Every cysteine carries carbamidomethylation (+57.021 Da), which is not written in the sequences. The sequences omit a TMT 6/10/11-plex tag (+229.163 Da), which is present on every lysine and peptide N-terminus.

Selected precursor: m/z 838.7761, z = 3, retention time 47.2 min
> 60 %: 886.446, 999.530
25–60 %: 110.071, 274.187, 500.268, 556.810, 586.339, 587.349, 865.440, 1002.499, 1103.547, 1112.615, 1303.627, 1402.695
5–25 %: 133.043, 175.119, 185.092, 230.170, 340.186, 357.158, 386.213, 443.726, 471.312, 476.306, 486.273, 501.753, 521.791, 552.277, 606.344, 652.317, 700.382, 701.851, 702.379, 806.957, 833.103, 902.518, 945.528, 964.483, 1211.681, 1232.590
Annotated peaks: y1+ 175.12 | y2+ 274.19 | y5+ 587.35 | y6+ 702.38 | y7+ 865.44 | y8+ 1002.50 | y8++ 501.75 | y9+ 1103.55 | y9++ 552.28 | y10+ 1232.59 | y11+ 1303.63 | y11++ 652.32 | y12+ 1402.70 | y12++ 701.85 | b3+ 471.31 | b4+ 586.34 | b6+ 700.38 | b8+ 886.45 | b9+ 999.53 | b10+ 1112.62 | b11+ 1211.68 | b17++ 964.48 | p-NH3+++ 833.10 | immonium H 110.07 | tag ion 230.17
Matches:
  GIADGGADLIVAETHYDLAEVR (99%)
Modifications: only the fixed ones; Formula: C107[13C]4H177N28[15N]O37; Theoretical neutral mass: 2513.2965 Da; Share of listed intensity explained: 74%; Backbone bonds with an ion: 15 of 21; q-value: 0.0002; Neutral mass: 2513.306 Da; Order taken from the database: G1-A3, A7-D8, L18-E20

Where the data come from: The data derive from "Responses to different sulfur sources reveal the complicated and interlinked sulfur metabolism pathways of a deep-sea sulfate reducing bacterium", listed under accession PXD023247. The material is from Oceanidesulfovibrio marinus. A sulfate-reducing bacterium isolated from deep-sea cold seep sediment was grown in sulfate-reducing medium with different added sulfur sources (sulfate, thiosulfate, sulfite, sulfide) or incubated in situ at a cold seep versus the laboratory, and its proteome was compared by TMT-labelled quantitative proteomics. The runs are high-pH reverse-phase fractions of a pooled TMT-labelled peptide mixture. Sample conditions: run type: fraction series; strain: CS1; material: cells. The digestion used trypsin. MS2 spectra: HCD, acquired on Q Exactive Plus.